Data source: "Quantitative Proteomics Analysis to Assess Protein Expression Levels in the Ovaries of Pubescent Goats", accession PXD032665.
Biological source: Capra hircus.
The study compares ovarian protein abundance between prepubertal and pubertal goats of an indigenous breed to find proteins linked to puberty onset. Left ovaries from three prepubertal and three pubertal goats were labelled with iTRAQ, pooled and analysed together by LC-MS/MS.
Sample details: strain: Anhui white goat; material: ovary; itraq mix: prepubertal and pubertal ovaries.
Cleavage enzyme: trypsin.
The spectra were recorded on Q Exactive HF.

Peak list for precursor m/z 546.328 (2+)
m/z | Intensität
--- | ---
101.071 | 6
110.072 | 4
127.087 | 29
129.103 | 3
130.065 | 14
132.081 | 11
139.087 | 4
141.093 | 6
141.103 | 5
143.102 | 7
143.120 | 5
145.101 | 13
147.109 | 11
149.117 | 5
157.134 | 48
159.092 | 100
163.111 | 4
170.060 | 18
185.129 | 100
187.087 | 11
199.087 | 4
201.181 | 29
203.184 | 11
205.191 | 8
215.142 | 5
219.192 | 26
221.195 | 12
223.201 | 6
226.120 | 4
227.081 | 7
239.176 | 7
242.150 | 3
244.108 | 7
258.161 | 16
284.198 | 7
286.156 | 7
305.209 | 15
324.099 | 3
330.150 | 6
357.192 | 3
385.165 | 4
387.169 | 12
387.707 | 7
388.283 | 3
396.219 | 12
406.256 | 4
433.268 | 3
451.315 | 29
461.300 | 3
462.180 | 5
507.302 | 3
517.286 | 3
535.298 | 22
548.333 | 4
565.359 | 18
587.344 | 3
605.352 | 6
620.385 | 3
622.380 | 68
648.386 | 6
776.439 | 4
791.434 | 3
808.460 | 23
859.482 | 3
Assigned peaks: 157.134 -> a2+, 159.092 -> Imm-W, 185.129 -> b2+, 244.108 -> internal-WG, 258.161 -> internal-VW-CO, 284.198 -> b3+, 286.156 -> internal-VW, 305.209 -> whole tag, 357.192 -> internal-AVW, 396.219 -> y4-NH3++, 451.315 -> y1+, 548.333 -> y2-NH3+, 565.359 -> y2+, 605.352 -> y3-NH3+, 622.380 -> y3+, 791.434 -> y4-NH3+, 808.460 -> y4+
Suggested sequence: LAVWGNK[+304.2054]
Confidence in the match: 95%
Runners-up: none
PTMs: an iTRAQ 8-plex tag on K7
Calculated mass: 1090.6442 Da
Explained intensity: 56%
Precursor neutral mass: 1090.641 Da
Residues the ladder does not order: L1-A2